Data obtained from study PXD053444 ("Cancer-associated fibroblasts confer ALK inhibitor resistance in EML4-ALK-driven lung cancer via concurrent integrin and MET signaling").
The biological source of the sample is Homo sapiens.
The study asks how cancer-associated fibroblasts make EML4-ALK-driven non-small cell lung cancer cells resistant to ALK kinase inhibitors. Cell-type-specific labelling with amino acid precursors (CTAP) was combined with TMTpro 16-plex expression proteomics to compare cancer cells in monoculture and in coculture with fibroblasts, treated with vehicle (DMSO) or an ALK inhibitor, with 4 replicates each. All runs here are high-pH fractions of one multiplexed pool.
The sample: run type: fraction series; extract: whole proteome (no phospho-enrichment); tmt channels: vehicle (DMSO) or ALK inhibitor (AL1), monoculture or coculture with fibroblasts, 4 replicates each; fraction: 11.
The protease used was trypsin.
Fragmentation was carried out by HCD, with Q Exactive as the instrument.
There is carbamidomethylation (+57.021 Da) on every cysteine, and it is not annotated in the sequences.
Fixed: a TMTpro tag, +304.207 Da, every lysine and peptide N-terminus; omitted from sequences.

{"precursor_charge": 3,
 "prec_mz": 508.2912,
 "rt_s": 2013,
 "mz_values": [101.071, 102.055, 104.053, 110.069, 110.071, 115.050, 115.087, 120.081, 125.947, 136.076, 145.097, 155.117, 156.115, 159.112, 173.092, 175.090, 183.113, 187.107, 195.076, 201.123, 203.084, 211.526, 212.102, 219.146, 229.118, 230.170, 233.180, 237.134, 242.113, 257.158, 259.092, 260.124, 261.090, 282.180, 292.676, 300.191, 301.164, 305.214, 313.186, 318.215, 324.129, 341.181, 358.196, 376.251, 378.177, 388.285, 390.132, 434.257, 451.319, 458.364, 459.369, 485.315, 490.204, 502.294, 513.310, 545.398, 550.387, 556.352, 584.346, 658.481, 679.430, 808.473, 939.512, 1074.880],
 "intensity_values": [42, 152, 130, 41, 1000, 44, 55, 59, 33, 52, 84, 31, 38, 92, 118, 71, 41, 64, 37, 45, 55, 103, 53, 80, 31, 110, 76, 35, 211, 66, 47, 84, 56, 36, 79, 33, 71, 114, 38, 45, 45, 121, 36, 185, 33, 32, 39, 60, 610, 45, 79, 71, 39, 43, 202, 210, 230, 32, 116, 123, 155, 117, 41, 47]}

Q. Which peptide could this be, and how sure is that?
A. {"AHAMEEVK": "high, 99%"}

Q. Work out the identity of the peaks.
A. 451.319 is y1+ | 550.387 is y2+ | 679.430 is y3+ | 808.473 is y4+ | 939.512 is y5+ | 376.251 is b1+ | 513.310 is b2+ | 257.158 is b2++ | 584.346 is b3+ | 292.676 is b3++ | 358.196 is b4++ | 485.315 is a2+ | 556.352 is a3+ | 175.090 is int(AM-CO) | 201.123 is int(EV-CO) | 203.084 is int(AM) | 229.118 is int(EV) | 259.092 is int(EE) | 261.090 is int(ME) | 390.132 is int(MEE) | 102.055 is imm. E | 104.053 is imm. M | 110.071 is imm. H | 305.214 is intact tag

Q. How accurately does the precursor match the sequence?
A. That is an error of +3.1 ppm, since the calculated m/z is 508.2896.

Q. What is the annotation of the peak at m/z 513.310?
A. m/z 513.310: b2+, the first 2 residues (AH), charge 1+.

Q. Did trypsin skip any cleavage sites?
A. The peptide contains none.